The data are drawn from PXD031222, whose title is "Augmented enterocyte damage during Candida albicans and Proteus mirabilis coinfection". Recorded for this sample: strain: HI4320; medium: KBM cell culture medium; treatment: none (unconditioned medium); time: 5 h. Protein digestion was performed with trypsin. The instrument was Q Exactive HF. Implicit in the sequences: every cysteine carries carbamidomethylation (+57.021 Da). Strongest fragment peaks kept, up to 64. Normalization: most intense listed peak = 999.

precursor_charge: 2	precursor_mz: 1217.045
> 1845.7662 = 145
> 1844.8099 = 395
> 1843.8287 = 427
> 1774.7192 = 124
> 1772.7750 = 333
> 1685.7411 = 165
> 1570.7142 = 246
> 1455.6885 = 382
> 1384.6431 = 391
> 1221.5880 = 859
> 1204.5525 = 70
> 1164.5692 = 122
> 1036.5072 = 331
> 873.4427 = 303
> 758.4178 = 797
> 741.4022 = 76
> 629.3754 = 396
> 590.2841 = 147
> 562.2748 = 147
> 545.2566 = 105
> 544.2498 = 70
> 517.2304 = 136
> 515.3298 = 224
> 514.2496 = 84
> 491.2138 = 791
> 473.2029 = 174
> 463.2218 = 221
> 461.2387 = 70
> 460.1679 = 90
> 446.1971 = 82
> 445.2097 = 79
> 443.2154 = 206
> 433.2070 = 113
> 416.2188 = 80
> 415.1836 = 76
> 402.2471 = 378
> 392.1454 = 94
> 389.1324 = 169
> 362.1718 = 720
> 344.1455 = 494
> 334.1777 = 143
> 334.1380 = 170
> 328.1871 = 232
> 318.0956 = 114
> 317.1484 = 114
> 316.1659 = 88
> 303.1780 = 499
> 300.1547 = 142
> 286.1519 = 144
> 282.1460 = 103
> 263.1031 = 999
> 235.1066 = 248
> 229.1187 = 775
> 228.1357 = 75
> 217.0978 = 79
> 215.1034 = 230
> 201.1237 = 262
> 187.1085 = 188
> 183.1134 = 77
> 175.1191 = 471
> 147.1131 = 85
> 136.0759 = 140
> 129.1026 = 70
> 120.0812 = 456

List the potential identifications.
FDVEVASDDAYGQYDENLVQR, confident, 99%

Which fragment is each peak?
[(263.1031, "b2"), (1221.5880, "y10"), (758.4178, "y6"), (491.2138, "b4"), (229.1187, "internal VE"), (362.1718, "b3"), (303.1780, "y2"), (344.1455, "internal DVE"), (175.1191, "y1"), (120.0812, "imm(F)"), (629.3754, "y5"), (1384.6431, "y11"), (1455.6885, "y12"), (402.2471, "y3"), (1772.7750, "y15"), (1036.5072, "y8"), (873.4427, "y7"), (201.1237, "internal VE-CO"), (235.1066, "a2"), (1570.7142, "y13"), (328.1871, "internal VEV"), (215.1034, "internal DV"), (515.3298, "y4"), (463.2218, "a4"), (443.2154, "internal DVEV"), (187.1085, "internal DV-CO"), (473.2029, "b4-H2O"), (389.1324, "internal ASDD"), (1685.7411, "y14"), (590.2841, "b5"), (286.1519, "y2-NH3"), (334.1777, "a3"), (300.1547, "internal EVA"), (136.0759, "imm(Y)"), (1164.5692, "y9"), (318.0956, "internal SDD"), (282.1460, "internal EVA-H2O"), (228.1357, "internal NL"), (1204.5525, "y10-NH3")]

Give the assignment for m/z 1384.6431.
m/z 1384.6431 is identified as y11, representing the last 11 residues (YGQYDENLVQR), charge 1+.